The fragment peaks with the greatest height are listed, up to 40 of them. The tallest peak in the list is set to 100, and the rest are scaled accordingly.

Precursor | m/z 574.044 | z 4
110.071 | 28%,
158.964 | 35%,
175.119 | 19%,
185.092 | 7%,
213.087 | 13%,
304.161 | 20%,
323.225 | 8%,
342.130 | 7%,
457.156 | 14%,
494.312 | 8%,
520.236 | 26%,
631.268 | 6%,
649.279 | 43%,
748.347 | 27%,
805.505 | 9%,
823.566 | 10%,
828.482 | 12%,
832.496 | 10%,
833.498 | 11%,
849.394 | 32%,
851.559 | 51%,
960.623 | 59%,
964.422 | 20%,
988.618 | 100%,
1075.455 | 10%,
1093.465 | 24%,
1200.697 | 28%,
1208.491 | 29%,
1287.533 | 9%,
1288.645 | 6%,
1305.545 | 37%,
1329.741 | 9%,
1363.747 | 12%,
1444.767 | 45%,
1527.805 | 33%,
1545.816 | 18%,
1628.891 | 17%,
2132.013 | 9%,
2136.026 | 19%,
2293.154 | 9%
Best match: [TMTpro]-NK[TMTpro]HPDEDTVESEER - confident
Backbone bonds with an ion: 11 of 13
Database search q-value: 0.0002
Protein: Protein phosphatase 4, regulatory subunit 2 (Ppp4r2, D4A8H5)
Protein positions: 230-243
Neutral mass: 2292.147 Da
Residues whose order the peaks leave open: N1-K2, S11-E12
Fragment annotation: {"imm H": 110.071, "y1+": 175.119, "internal PD-CO": 185.092, "internal PD": 213.087, "y2+": 304.161, "internal PDE": 342.130, "internal PDED": 457.156, "y4+": 520.236, "y5-H2O+": 631.268, "y5+": 649.279, "y6+": 748.347, "a2+": 823.566, "y7+": 849.394, "b2+": 851.559, "a3+": 960.623, "y8+": 964.422, "b3+": 988.618, "y9-H2O+": 1075.455, "y9+": 1093.465, "b5+": 1200.697, "y10+": 1208.491, "y11-H2O+": 1287.533, "y11+": 1305.545, "b6+": 1329.741, "b7+": 1444.767, "b8-H2O+": 1527.805, "b8+": 1545.816, "parent+": 2293.154}

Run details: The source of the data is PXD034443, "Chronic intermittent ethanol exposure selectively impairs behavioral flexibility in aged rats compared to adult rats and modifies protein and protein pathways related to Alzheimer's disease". The sample derives from Rattus norvegicus. Experimental condition: material: hippocampus; time: young adult (8 weeks old at start); tmt mix: ethanol gavage and water gavage rats; fraction: 14. The proteins had been digested by trypsin. Acquired on Q Exactive HF.